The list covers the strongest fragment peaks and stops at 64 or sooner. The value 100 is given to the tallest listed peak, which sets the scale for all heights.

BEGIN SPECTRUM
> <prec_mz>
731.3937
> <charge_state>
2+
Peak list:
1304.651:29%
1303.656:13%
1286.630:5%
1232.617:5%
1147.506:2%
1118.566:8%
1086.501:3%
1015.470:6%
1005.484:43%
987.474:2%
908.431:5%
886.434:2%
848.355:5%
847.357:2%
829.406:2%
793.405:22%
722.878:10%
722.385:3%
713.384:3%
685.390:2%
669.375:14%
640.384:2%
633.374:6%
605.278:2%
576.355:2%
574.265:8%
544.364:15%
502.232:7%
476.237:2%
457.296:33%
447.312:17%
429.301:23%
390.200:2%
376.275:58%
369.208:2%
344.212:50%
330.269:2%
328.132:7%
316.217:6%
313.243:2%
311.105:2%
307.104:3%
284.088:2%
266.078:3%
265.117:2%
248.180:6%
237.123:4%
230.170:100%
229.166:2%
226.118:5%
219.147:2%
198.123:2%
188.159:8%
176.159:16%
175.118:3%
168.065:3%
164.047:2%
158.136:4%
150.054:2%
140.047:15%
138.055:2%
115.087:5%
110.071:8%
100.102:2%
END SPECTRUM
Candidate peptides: {"(tmt)-NLPDC(cam)GEAK(tmt)": "secure, 99%"}
Monoisotopic mass: 1460.7699 Da
Matched intensity: 65%
Protein match: Fibronectin type-III domain-containing protein (NEMVEDRAFT_v1g242265, A7S1W3)
Order taken from the database: none
What each peak is:
y_1 +K(tmt): 376.275
y_2 +A: 447.312
y_3 +E: 576.355
y_4 +G: 633.374
y_5 +C(cam): 793.405
y_6 +D: 908.431
y_7 +P: 1005.484
y_8 +L: 1118.566
b_1 +(tmt)-N: 344.212
b_2 +L: 457.296
b_4 +PD: 669.375
b_5 +C(cam): 829.406
b_6 +G: 886.434
b_7 +E: 1015.470
b_8 +A: 1086.501
y_7-H2O: 987.474
a_1: 316.217
a_2: 429.301
parent-H2O++: 722.385
parent-NH3++: 722.878
cleaved tag: 230.170

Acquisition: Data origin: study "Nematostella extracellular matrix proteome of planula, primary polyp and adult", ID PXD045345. The material is from Nematostella vectensis. Sample details: material: decellularized mesoglea (extracellular matrix). Peptides were produced with trypsin as the protease. MS instrument: Q Exactive.